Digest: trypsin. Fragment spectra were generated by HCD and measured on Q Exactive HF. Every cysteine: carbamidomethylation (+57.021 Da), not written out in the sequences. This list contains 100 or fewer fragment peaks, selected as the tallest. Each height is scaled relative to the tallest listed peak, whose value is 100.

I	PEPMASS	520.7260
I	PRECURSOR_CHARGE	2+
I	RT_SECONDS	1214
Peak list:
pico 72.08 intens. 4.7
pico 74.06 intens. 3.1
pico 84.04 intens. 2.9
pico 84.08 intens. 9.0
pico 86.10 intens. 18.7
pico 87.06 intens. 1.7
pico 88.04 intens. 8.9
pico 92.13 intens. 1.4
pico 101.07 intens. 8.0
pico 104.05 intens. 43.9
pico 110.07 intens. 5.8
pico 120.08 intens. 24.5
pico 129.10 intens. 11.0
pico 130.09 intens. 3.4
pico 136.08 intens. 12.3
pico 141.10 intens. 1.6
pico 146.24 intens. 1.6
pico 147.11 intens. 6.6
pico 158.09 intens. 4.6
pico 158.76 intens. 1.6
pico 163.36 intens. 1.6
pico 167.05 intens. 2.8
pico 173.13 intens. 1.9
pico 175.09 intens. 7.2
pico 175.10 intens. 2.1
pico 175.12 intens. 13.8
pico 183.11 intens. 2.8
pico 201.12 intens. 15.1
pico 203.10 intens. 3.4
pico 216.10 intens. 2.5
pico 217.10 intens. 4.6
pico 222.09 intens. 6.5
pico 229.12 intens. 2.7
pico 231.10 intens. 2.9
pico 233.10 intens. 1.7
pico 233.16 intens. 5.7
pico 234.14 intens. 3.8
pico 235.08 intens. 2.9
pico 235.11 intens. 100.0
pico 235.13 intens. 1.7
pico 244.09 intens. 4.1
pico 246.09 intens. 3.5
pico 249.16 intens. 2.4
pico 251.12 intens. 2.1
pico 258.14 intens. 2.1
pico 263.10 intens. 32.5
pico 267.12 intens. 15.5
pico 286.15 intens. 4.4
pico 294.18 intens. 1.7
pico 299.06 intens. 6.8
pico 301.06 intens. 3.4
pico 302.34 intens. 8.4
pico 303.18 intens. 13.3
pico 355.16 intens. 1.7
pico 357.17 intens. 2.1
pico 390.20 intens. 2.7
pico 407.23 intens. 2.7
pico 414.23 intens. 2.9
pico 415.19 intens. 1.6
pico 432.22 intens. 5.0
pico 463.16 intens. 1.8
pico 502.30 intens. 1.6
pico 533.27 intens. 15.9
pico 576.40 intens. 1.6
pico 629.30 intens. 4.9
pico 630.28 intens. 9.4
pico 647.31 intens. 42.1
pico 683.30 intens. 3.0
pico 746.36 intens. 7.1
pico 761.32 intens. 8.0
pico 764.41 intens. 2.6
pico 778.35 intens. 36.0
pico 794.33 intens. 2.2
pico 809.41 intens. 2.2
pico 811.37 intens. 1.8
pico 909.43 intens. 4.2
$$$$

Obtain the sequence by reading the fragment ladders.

Since the precursor at m/z 520.7260 has charge 2+, its neutral mass is 1039.437 Da.

y series, C-terminal residue first, counted from water plus a proton (19.018):
y1 175.12: +156.10 = R
y2 303.18: +128.06 = Q
y3 432.22: +129.04 = E
y4 533.27: +101.05 = T
y5 647.31: +114.04 = N
y6 778.35: +131.04 = M
Step from the final y ion to the whole peptide (MH+): 262.09 = maybe D + F, or M + M; order not shown

Putting the steps together: <gap 262.09>MNTEQR. This is not a full sequence.

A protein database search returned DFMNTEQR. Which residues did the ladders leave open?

The gap of 262.09 is DF, calculated 262.095.
Calculated mass 1039.439 Da; observed 1039.437 Da.

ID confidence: 0.99
Labelled peaks: [(74.06, "imm(T)"), (84.04, "imm(E-H2O)"), (87.06, "imm(N)"), (88.04, "a1"), (101.07, "imm(Q)"), (104.05, "imm(M)"), (120.08, "imm(F)"), (158.09, "y1-NH3"), (175.12, "y1"), (203.10, "internal TE-CO"), (216.10, "internal NT"), (231.10, "internal TE"), (235.11, "a2"), (246.09, "internal MN"), (263.10, "b2"), (286.15, "y2-NH3"), (303.18, "y2"), (415.19, "y3-NH3"), (432.22, "y3"), (533.27, "y4"), (629.30, "y5-H2O"), (630.28, "y5-NH3"), (647.31, "y5"), (761.32, "y6-NH3"), (778.35, "y6")]